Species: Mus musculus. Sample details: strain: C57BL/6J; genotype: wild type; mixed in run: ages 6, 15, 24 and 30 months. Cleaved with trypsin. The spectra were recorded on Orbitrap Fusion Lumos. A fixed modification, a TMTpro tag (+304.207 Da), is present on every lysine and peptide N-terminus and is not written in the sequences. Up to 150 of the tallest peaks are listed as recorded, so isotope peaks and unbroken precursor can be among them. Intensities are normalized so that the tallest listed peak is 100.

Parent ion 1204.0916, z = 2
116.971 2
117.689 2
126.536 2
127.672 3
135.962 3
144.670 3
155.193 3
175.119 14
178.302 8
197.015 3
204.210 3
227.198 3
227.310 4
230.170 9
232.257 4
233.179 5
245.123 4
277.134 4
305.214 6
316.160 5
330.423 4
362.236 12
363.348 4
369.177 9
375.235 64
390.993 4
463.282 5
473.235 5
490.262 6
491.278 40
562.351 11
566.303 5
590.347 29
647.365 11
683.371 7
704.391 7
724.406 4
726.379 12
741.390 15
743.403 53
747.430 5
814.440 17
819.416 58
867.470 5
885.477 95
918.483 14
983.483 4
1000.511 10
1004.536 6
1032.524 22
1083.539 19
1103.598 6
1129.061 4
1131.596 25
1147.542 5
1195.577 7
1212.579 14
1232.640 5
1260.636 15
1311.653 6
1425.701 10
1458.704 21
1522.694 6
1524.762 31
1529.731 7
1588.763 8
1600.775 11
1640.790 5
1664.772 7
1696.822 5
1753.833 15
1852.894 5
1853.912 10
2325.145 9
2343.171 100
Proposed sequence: GQ(deam)VGGDVNVEM(ox)DAAPGVDLSR
Chance of being right: 99%
Elemental formula: C93[13C]7H164N26[15N]2O38S
Precursor mass error: +1.2 ppm
Explained intensity: 77%
Backbone bonds with an ion: 17 of 20
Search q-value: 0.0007
Fragment ions: 175.12: y(1), 375.24: y(3), 490.26: y(4), 743.40: y(7), 814.44: y(8), 885.48: y(9), 1000.51: y(10), 1147.54: y(11), 1588.76: y(15), 362.24: b(1), 491.28: b(2), 590.35: b(3), 647.37: b(4), 704.39: b(5), 819.42: b(6), 918.48: b(7), 1032.52: b(8), 1131.60: b(9), 1260.64: b(10), 1522.69: b(12), 1664.77: b(14), 245.12: y(2)-NH3, 473.24: y(4)-NH3, 726.38: y(7)-NH3, 867.47: y(9)-H2O, 983.48: y(10)-NH3, 1083.54: y(11)-CH4SO, 1212.58: y(12)-CH4SO, 1311.65: y(13)-CH4SO, 1425.70: y(14)-CH4SO, 1524.76: y(15)-CH4SO, 1696.82: y(17)-CH4SO, 1753.83: y(18)-CH4SO, 1852.89: y(19)-CH4SO, 1458.70: b(12)-CH4SO, 1529.73: b(13)-CH4SO, 1600.78: b(14)-CH4SO, 1853.91: b(17)-CH4SO, 463.28: a(2), 562.35: a(3), 1004.54: a(8), 1103.60: a(9), 1232.64: a(10), 1195.58: prec-NH3++, 369.18: internal PGVD, 305.21: intact tag